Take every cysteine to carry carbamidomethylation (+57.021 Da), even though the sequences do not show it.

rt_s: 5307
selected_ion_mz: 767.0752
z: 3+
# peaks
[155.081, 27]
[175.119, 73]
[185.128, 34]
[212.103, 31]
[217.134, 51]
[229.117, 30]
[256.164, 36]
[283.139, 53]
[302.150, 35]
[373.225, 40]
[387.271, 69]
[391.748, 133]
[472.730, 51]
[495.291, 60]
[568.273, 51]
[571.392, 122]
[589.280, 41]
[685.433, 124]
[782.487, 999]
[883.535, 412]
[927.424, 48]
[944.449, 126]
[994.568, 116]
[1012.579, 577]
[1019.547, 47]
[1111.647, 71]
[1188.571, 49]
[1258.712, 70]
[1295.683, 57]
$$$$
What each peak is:
* 175.12 = y1
* 387.27 = y3
* 571.39 = y5
* 685.43 = y6
* 782.49 = y7
* 391.75 = y7^2
* 883.54 = y8
* 1012.58 = y9
* 1111.65 = y10
* 1258.71 = y11
* 185.13 = b2
* 256.16 = b3
* 944.45 = b10
* 1188.57 = b12
* 994.57 = y9-18
* 568.27 = b6-18
* 927.42 = b10-17
* 155.08 = internal-GP
* 212.10 = internal-PN
* 229.12 = internal-VE
* 283.14 = internal-PNA
* 302.15 = internal-GPF
* 495.29 = internal-PNALV
Suggested sequence: IAAENSIGMGPFVETPNALVIR
Match confidence: firm
Not ruled out: none in contention
PTMs: none
Calculated monoisotopic mass: 2298.2042 Da
Mass error: -0.2 ppm
Intensity explained: 92%
Protein's organism: Mus musculus
Observed mass: 2298.204 Da

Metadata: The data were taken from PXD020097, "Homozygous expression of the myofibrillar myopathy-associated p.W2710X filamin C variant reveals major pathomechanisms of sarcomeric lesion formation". Sample from Mus musculus. Conditions of this sample: material: soleus muscle fiber sarcoplasm, laser-microdissected; extract: tryptic digest. Proteins were cut into peptides with trypsin. These spectra were measured on Q Exactive.